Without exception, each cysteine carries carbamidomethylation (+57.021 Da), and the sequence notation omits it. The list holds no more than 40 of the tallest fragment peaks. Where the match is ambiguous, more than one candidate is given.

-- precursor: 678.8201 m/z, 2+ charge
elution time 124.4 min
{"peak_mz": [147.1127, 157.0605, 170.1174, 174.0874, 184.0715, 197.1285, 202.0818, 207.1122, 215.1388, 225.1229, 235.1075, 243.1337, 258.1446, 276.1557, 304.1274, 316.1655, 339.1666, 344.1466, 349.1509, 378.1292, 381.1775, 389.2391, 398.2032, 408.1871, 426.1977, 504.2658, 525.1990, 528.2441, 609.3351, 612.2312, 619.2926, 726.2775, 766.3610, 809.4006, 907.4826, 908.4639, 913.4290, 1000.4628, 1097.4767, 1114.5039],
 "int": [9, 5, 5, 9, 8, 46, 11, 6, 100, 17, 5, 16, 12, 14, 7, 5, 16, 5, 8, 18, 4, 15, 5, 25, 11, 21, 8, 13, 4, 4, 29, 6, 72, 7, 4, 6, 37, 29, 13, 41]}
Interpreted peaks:
- y1+, 147.1127
- internal NS-CO, 174.0874
- internal NS-H2O, 184.0715
- internal NS, 202.0818
- internal SF-CO, 207.1122
- a2+, 215.1388
- b2-H2O+, 225.1229
- internal SF, 235.1075
- b2+, 243.1337
- y2-H2O+, 258.1446
- y2+, 276.1557
- b3-H2O+, 339.1666
- internal DDL, 344.1466
- internal NSF, 349.1509
- internal FDD, 378.1292
- y3+, 389.2391
- b4-H2O+, 426.1977
- y4+, 504.2658
- internal FFDD, 525.1990
- y5+, 619.2926
- y6+, 766.3610
- y7+, 913.4290
- y8+, 1000.4628
- y9-NH3+, 1097.4767
- y9+, 1114.5039
Rank 1: EINSFFDDLEK
ID confidence: firm, 99%
Modifications: none | Formula: C61H89N13O22 | Theoretical neutral mass: 1355.6245 Da | Precursor error: +0.8 ppm | Explained intensity: 78% | Backbone bonds with an ion: 9 of 10 | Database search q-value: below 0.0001 | Stretches of unproven order: E1-I2

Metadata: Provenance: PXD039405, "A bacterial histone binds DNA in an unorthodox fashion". Sample details: organism: Bdellovibrio bacteriovorus; material: cells; extract: whole cell extract; method: Q Exactive, HCD, 120 min gradient. Proteins were cut into peptides with trypsin. Fragment ions were generated by HCD.